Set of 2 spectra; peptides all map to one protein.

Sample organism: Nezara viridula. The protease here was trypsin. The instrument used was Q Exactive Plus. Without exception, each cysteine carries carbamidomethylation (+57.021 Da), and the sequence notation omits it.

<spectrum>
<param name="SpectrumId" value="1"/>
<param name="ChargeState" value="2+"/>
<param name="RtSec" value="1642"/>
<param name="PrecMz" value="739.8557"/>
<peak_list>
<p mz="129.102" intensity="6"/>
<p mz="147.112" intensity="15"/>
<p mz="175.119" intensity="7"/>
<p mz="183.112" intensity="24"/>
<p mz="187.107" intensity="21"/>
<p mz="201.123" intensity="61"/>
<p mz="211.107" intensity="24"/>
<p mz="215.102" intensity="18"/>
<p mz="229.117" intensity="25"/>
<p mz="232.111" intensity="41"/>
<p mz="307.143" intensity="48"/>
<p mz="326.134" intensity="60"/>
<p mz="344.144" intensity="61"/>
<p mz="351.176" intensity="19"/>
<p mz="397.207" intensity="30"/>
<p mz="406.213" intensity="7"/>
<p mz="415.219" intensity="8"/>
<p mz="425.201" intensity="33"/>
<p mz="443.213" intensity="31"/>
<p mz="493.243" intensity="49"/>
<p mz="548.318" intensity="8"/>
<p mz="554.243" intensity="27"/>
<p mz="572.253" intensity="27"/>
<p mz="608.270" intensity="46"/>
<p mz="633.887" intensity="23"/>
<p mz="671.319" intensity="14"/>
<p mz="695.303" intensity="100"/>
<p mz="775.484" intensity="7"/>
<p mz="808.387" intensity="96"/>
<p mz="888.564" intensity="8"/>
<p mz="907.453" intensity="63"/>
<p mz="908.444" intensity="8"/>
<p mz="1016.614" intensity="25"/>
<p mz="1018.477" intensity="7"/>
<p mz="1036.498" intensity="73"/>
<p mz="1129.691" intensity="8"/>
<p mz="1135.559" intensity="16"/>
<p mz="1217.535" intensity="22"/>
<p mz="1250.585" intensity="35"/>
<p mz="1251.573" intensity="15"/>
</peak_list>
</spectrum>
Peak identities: y1-H2O (129.10) | y1 (147.11) | internal SV (187.11) | a2 (201.12) | b2-H2O (211.11) | internal VD (215.10) | b2 (229.12) | y2 (307.14) | b3-H2O (326.13) | b3 (344.14) | y3 (406.21) | a4 (415.22) | b4-H2O (425.20) | b4 (443.21) | y4 (493.24) | b5-H2O (554.24) | b5 (572.25) | y5 (608.27) | b6 (671.32) | y6 (695.30) | y7 (808.39) | y8 (907.45) | y9-H2O (1018.48) | y9 (1036.50) | y10 (1135.56) | y11 (1250.59)
Potential peptides:
1) EVDVEVISN[Deamidated]SVCK (confidence 0.99)

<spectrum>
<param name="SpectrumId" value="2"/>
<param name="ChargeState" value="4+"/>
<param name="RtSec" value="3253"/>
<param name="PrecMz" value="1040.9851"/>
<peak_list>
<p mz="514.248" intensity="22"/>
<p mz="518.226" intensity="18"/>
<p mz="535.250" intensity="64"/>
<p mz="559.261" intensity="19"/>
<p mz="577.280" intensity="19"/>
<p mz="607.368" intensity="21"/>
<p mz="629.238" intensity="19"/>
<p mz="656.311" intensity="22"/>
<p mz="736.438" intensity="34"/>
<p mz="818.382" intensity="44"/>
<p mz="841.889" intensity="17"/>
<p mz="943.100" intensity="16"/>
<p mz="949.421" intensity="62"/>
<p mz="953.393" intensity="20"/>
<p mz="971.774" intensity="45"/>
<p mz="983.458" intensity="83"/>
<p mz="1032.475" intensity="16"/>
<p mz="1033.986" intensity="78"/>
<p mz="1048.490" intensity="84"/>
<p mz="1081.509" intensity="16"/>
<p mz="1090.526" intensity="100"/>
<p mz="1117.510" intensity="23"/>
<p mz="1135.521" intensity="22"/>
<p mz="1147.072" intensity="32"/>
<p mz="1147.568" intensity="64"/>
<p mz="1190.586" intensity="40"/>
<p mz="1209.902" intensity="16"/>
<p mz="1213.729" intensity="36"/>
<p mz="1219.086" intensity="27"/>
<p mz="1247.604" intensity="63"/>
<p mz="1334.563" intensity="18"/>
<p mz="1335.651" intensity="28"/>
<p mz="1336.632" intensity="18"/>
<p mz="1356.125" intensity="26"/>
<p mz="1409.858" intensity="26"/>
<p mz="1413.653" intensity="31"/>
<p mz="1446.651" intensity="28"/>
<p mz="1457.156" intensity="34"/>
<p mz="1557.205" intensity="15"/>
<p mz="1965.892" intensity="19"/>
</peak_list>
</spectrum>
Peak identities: internal PWMV (514.25) | b4-NH3 (518.23) | b4 (535.25) | y5-H2O (559.26) | y5 (577.28) | b6 (818.38) | y15(2+) (841.89) | b7 (949.42) | y8 (953.39) | y27(3+) (971.77) | y17(2+) (983.46) | y18(2+) (1033.99) | b8 (1048.49) | y19-H2O(2+) (1081.51) | y19(2+) (1090.53) | b9-H2O (1117.51) | b9 (1135.52) | y20(2+) (1147.07) | y20(2+)+i (1147.57) | y21(2+) (1190.59) | y22(2+) (1219.09) | y23(2+) (1247.60) | b11 (1335.65) | y25(2+) (1356.13) | y26(2+) (1413.65) | y13 (1446.65) | y27(2+) (1457.16) | y29(2+) (1557.21) | y17 (1965.89)
Potential peptides:
1) KNEYPWMVSLSN[Deamidated]GCGGSIITPWHVLTAAHCTDEETAK (confidence 0.95)

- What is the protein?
  Peptidase S1 domain-containing protein (NEZAVI_LOCUS15962, A0A9P0HUC2).

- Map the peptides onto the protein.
  KNEYPWMVSLSNGCGGSIITPWHVLTAAHCTDEETAK (47-83), EVDVEVISNSVCK (179-191).

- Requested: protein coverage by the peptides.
  Sequence coverage is 16% (50 of 304 residues).